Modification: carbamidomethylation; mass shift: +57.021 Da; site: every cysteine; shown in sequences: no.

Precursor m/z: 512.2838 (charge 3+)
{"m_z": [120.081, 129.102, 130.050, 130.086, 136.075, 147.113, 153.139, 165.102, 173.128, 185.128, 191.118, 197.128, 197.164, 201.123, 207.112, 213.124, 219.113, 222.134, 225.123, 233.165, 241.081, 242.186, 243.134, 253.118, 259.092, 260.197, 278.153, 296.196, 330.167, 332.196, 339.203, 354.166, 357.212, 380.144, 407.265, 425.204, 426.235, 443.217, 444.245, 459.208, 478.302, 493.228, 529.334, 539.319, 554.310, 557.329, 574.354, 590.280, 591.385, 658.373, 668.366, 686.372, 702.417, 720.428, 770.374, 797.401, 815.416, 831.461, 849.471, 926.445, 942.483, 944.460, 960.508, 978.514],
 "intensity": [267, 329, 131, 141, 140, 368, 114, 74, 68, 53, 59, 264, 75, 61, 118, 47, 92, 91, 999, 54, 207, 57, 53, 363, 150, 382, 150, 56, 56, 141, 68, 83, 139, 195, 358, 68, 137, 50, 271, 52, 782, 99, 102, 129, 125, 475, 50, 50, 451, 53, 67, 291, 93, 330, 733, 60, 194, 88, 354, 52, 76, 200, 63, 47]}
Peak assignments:
147.11	y1+ +K
260.20	y2+ +L
407.27	y3+ +F
478.30	y4+ +A
591.39	y5+ +I
296.20	y5++
720.43	y6+ +E
849.47	y7+ +E
978.51	y8+ +Q[Deamidated]
357.21	b3+ +KVE
444.25	b4+ +S
557.33	b5+ +L
686.37	b6+ +Q[Deamidated]
815.42	b7+ +E
944.46	b8+ +E
129.10	y1-H2O+
130.09	y1-NH3+
242.19	y2-H2O+
574.35	y5-NH3+
702.42	y6-H2O+
831.46	y7-H2O+
960.51	y8-H2O+
339.20	b3-H2O+
426.24	b4-H2O+
539.32	b5-H2O+
668.37	b6-H2O+
797.40	b7-H2O+
926.45	b8-H2O+
529.33	a5+
658.37	a6+
173.13	internal SL-CO
185.13	internal IA
191.12	internal AF-CO
201.12	internal SL
219.11	internal AF
241.08	internal Q[Deamidated]E-H2O
243.13	internal LQ[Deamidated]
259.09	internal Q[Deamidated]E
330.17	internal ESL
332.20	internal IAF
459.21	internal ESLQ[Deamidated]
120.08	immonium F
Ranking: {"KVESLQ[Deamidated]EEIAFLK": "99%"}
Calculated mass: 1533.8290 Da
Precursor mass error: +0.4 ppm
Bond coverage: 10 of 12
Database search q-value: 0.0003
From protein: Vimentin (VIM, P08670)
Protein positions: 223-235
Organism: Homo sapiens
Observed mass: 1533.830 Da

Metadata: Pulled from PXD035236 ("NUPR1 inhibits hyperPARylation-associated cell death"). The material is from Homo sapiens. Conditions of this sample: strain: MiaPaCa-2; material: cell lysate immunoprecipitate; genotype: Flag-NUPR1 overexpression; treatment: glucose starvation; time: 24 h; extract: anti-Flag immunoprecipitation. Protease used: trypsin. Precursors were fragmented using HCD; instrument: Q Exactive Plus.